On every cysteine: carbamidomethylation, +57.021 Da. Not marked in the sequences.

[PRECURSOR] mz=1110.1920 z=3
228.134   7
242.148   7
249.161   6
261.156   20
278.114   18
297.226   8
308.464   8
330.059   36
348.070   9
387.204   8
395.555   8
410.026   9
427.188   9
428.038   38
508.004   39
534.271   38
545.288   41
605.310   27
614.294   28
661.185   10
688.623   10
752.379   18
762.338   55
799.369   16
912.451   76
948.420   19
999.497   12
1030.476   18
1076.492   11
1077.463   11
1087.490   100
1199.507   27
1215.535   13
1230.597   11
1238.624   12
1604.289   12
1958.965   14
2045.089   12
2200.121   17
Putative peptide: LNRDDQGISFTEFSYNLLQGYDFACLNK
Match probability: 90%
Molecular formula: C148H218N38O48S
Theoretical neutral mass: 3327.5506 Da
Error: +1.1 ppm
Backbone bonds with an ion: 12 of 27
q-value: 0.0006
Observed mass: 3327.554 Da
Residues whose order the peaks leave open: L1-N2, R3-D5, Q6-G7, F10-L18, Y21-D22, C25-L26, N27-K28
Annotated peaks: {"y2": 261.156, "y4": 534.271, "y5": 605.310, "y6": 752.379, "y8": 1030.476, "y9": 1087.490, "y10": 1215.535, "b2": 228.134, "b5": 614.294, "b7": 799.369, "b8": 912.451, "b9": 999.497, "int(YN)": 278.114}

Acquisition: The protease used was trypsin.